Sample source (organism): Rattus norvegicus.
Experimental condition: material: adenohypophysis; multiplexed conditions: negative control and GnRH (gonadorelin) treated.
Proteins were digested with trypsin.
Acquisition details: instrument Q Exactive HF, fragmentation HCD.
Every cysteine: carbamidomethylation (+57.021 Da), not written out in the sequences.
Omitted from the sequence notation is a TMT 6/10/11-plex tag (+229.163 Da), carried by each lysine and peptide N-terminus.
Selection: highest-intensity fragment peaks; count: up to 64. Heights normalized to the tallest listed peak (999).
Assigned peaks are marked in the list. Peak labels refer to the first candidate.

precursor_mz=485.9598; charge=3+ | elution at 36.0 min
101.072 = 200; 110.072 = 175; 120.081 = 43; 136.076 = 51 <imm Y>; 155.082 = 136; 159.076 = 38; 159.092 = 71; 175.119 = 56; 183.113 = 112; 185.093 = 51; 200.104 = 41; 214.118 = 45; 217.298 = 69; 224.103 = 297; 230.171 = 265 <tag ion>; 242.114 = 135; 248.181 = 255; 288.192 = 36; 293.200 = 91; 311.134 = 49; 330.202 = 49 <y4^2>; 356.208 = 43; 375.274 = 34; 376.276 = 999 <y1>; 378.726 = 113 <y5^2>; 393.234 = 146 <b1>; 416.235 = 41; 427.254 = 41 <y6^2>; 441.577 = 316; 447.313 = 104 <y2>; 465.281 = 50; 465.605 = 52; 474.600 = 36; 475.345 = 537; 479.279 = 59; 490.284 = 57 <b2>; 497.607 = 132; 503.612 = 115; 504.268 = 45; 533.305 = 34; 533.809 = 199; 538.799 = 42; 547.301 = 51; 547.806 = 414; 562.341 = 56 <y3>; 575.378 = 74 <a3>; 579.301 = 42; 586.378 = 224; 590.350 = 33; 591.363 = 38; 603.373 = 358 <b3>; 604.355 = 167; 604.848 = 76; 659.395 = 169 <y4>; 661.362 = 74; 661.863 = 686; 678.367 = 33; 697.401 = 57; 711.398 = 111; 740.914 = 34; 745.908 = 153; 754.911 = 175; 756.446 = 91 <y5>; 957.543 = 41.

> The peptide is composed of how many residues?
The peptide has 9 residues.

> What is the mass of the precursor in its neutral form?
1454.858 Da, i.e. (m/z − 1.00728) × 3.

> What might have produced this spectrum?
YPIPPPDAK (confidence 0.99)

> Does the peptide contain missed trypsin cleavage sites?
The peptide contains none.